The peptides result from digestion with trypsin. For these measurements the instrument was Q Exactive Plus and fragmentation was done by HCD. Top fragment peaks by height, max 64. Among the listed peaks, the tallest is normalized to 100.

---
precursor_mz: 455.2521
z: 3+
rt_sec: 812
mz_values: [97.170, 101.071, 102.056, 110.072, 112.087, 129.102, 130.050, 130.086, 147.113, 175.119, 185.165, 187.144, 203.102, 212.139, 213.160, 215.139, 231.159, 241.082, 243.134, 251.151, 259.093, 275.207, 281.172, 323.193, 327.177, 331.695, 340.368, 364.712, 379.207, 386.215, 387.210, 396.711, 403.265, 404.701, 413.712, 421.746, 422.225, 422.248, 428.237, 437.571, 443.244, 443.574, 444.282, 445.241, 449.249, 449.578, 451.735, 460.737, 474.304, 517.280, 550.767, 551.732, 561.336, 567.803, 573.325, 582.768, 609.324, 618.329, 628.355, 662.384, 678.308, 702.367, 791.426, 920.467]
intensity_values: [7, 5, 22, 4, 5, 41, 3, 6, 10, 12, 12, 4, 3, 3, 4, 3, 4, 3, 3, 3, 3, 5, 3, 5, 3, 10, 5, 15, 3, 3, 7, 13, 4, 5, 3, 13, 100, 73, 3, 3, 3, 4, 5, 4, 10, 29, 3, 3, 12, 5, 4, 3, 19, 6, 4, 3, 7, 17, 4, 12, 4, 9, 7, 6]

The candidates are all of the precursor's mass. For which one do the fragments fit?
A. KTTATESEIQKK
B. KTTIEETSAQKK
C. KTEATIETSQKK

B, i.e. KTTIEETSAQKK. Matches (b and y ions) = 7 for A, 18 for B and 7 for C.

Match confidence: 0.99
What each peak is:
- y1, 147.113
- y2, 275.207
- y3, 403.265
- y4, 474.304
- y5, 561.336
- y5^2, 281.172
- y6, 662.384
- y6^2, 331.695
- y7, 791.426
- y8, 920.467
- y8^2, 460.737
- y9^2, 517.280
- y10^2, 567.803
- y11^2, 618.329
- b4, 444.282
- b5, 573.325
- b6, 702.367
- b11^2, 609.324
- y1-H2O, 129.102
- y1-NH3, 130.086
- y7-H2O^2, 387.210
- y8-H2O^2, 451.735
- b2-H2O, 212.139
- precursor-H2O^3, 449.249
- precursor-NH3^3, 449.578
- imm. Q, 101.071
- imm. E, 102.056